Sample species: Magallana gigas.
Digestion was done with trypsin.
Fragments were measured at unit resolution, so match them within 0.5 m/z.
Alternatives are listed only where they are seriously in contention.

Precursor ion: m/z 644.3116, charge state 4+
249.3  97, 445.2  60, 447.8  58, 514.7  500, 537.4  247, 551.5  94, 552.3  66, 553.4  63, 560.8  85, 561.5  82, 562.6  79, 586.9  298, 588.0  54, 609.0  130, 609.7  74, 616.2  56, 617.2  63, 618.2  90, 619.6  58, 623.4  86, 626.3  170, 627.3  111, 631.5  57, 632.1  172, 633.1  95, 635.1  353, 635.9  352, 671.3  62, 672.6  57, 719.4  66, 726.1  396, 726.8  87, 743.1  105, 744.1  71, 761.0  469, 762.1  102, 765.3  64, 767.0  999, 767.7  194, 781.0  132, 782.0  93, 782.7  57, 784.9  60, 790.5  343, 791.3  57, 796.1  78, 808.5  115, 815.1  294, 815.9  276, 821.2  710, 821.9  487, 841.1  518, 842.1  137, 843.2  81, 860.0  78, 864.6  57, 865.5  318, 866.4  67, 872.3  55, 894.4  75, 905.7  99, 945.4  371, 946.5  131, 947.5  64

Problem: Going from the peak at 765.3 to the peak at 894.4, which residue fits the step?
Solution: Measured gap 129.1 versus residue mass 129.0: a match to glutamate (E).

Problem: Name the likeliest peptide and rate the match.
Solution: IYKEC(+57.02)AETEYADIVKDEELQK - 0.99

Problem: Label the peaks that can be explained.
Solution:
767.0,y19^3
821.2,y20^3
841.1,y14^2
726.1,y12^2
790.5,y13^2
609.0,y10^2
905.7,y15^2
249.3,a2
551.5,y9^2
894.4,b7
765.3,b6
445.2,y7^2
447.8,b7^2

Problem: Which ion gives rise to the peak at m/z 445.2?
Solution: m/z 445.2 = y7^2; the last 7 residues (KDEELQK), charge 2+.

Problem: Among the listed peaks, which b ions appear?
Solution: b6 and b7.

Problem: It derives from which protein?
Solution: Retinol dehydrogenase 14 (A0A8W8ID04), residues 298 to 318; number of other genes with the same peptide: 3.